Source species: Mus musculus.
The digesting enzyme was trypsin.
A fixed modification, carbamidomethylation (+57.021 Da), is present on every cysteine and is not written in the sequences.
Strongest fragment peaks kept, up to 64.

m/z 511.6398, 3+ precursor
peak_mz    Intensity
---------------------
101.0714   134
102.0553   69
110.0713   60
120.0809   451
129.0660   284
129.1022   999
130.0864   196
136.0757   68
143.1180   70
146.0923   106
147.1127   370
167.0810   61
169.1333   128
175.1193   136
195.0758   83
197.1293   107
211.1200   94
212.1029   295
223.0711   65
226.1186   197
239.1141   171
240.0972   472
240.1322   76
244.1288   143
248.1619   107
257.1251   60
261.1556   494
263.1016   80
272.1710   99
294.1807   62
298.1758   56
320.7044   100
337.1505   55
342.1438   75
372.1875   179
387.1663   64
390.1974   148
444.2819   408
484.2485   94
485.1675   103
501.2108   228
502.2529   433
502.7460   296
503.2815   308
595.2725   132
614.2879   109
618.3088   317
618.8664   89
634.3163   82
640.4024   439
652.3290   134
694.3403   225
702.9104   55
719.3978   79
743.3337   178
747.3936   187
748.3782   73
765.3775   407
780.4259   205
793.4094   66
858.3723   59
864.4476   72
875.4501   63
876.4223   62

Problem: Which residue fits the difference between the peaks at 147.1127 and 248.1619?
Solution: Here the gap is 101.0492, a match for threonine (T) with its residue mass of 101.0477.

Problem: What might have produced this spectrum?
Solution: KPAPEEKIPVPVTK
Chance of being right: 99%
Competing matches: none found

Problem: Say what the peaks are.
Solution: [(102.0553, "immonium E"), (129.1022, "y1-18"), (130.0864, "y1-17"), (147.1127, "y1"), (248.1619, "y2"), (320.7044, "y6^2"), (444.2819, "y4"), (618.8664, "y11^2"), (634.3163, "b6-18"), (640.4024, "y6"), (652.3290, "b6"), (702.9104, "y13^2"), (780.4259, "b7")]
Probable co-eluting peptide: QQFDLENK (2+, m/z 511.25): b2 257.1251, y2 261.1556, y3 390.1974, y4 503.2815, y5 618.3088, y6 765.3775